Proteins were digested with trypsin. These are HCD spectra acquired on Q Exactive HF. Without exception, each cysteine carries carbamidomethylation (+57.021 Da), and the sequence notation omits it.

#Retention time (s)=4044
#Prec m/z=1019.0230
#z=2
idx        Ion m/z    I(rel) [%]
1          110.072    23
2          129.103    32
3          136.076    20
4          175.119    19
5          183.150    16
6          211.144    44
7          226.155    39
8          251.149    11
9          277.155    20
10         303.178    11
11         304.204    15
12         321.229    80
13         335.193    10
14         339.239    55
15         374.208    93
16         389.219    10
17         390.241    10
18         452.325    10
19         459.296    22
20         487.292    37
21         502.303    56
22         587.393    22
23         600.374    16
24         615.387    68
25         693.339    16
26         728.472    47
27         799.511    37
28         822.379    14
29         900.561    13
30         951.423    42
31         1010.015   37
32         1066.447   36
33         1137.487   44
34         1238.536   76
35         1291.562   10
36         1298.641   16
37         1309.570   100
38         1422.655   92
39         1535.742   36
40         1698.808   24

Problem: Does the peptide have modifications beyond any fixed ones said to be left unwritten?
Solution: No modifications to list.

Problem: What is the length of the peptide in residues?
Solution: 19 residues in total.

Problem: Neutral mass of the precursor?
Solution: 2036.031 Da. Working: subtract the proton mass 1.00728 from the m/z, then multiply by 2.

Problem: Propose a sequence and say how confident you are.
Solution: KPLYILATADEETSMAGAR
Posterior probability: 0.99

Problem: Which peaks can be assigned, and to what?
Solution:
* 136.076 = imm Y
* 175.119 = y1
* 183.150 = int PL-CO
* 211.144 = int PL
* 226.155 = b2
* 277.155 = int LY
* 303.178 = y3
* 321.229 = b3-H2O
* 339.239 = b3
* 374.208 = int PLY
* 390.241 = int LYI
* 487.292 = int PLYI
* 502.303 = b4
* 587.393 = a5
* 600.374 = int PLYIL
* 615.387 = b5
* 693.339 = y7
* 728.472 = b6
* 799.511 = b7
* 822.379 = y8
* 900.561 = b8
* 951.423 = y9
* 1010.015 = precursor-H2O^2+
* 1066.447 = y10
* 1137.487 = y11
* 1238.536 = y12
* 1291.562 = y13-H2O
* 1309.570 = y13
* 1422.655 = y14
* 1535.742 = y15
* 1698.808 = y16

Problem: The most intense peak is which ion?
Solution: The peak at m/z 1309.570 is assigned to y13, which represents the last 13 residues (ATADEETSMAGAR), charge 1+.

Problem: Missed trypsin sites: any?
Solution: None.